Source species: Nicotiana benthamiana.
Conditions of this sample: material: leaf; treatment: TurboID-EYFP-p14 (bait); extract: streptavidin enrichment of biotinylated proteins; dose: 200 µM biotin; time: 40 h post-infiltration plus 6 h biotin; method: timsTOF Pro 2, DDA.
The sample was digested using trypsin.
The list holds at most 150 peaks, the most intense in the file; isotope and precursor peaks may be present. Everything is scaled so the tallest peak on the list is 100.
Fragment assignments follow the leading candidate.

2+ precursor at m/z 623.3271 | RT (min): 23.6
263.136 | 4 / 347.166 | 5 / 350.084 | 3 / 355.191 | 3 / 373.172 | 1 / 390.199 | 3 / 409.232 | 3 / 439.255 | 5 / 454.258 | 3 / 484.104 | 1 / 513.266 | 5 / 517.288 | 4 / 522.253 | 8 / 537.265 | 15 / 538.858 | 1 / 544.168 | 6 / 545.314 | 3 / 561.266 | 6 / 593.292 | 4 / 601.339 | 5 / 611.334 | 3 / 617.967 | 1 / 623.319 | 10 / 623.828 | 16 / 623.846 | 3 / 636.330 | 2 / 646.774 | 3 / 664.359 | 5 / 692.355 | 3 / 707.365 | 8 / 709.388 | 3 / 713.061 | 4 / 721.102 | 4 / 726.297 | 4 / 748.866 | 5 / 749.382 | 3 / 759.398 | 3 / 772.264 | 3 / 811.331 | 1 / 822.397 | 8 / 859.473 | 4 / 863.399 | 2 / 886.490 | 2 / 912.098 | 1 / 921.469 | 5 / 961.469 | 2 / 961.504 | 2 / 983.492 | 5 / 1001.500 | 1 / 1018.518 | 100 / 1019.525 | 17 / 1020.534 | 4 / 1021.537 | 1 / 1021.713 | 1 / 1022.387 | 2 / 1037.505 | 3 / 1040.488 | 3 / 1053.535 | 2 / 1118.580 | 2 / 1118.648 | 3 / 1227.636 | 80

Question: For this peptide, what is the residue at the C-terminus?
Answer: Aspartate, written D.

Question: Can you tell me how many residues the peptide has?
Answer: The peptide has 11 residues.

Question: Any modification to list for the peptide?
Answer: No, none to report.

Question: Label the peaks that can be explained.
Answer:
- y3, 390.199
- y4, 537.265
- y5, 636.330
- y6, 707.365
- y7, 822.397
- y8, 921.469
- y9, 1018.518
- b7, 709.388
- y3-NH3, 373.172
- y9-NH3, 1001.500
- b5-NH3, 522.253
- b6-NH3, 593.292
- b7-NH3, 692.355
- y9 isotope, 1019.525
- y9 2nd isotope, 1020.534
- y9 3rd isotope, 1021.537

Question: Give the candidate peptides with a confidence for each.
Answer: QVPVDAVFQKD (confident)